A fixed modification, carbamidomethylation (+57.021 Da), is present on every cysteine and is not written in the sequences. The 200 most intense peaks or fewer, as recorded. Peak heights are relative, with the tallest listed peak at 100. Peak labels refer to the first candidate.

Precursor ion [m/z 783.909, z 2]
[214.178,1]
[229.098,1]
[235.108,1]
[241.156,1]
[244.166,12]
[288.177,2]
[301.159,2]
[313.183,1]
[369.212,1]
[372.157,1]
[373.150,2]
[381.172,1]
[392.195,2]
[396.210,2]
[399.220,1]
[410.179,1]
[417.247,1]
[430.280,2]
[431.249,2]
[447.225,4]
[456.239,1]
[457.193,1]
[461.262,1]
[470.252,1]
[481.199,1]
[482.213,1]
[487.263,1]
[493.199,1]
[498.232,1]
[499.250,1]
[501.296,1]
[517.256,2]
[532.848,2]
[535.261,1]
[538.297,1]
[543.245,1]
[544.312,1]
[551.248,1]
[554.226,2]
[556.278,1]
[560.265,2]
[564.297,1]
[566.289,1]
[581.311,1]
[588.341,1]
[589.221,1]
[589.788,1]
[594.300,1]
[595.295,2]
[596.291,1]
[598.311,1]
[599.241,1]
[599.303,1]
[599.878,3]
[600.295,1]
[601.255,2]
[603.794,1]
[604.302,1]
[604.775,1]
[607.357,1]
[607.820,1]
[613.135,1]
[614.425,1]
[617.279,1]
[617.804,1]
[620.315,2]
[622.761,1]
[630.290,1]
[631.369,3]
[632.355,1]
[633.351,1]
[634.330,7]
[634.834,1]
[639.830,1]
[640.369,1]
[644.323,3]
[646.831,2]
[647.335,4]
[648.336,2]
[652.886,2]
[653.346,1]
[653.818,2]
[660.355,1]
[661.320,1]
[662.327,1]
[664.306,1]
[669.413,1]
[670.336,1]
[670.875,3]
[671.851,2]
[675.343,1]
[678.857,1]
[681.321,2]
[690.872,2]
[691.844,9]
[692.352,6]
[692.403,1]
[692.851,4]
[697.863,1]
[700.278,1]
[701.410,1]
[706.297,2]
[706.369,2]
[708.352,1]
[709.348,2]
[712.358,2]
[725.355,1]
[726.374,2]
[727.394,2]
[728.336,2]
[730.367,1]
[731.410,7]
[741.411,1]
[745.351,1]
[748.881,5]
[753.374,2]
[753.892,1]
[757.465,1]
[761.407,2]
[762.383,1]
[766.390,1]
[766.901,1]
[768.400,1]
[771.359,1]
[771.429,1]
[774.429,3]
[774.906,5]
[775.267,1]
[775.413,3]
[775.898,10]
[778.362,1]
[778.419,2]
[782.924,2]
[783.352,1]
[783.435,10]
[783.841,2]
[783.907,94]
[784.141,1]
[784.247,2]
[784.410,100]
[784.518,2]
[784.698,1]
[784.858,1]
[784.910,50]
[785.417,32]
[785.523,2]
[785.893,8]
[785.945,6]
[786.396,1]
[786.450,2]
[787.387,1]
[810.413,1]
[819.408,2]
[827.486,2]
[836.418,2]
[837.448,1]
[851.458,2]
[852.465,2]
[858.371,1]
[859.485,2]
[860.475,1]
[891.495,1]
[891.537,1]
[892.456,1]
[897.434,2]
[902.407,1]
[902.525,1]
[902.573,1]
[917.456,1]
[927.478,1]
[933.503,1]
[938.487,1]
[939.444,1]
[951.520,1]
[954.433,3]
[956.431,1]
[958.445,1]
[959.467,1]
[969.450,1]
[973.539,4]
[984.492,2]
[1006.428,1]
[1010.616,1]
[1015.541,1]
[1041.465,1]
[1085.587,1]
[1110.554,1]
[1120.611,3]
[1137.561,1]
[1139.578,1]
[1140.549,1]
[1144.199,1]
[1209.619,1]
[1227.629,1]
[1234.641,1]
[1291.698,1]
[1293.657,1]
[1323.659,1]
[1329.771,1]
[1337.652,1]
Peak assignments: y2 244.166 | y5 501.296 | y8 859.485 | y9 973.539 | y9^2 487.263 | y10 1120.611 | y11^2 634.330 | y12^2 691.844 | b4 447.225 | b5 594.300 | b7 836.418 | b10 1137.561 | b12 1323.659 | b12^2 662.327 | b7-NH3 819.408 | b10-H2O^2 560.265 | b11-H2O^2 603.794 | b12-NH3^2 653.818 | precursor-H2O^2 774.906 | precursor^2 783.907 | y11^2 13C 634.834 | y12^2 13C 692.352 | y12^2 13C2 692.851 | precursor-H2O^2 13C 775.413 | precursor^2 13C 784.410
Sequence: AIDFFNKTEASVPK (99%)
Calculated mass: 1565.8090 Da; Matched intensity: 44%; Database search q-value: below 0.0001; Precursor neutral mass: 1565.803 Da; Order taken from the database: A1-I2, T8-E9, S11-V12, P13-K14

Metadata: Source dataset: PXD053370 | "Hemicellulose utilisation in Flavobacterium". The sample material stems from Flavobacterium sp. F52. The sample: strain: DSM2064 (UW101); material: whole cells; medium: minimal A medium with glucose. Enzymatic digestion was performed using trypsin. The measurements were made on Orbitrap Fusion.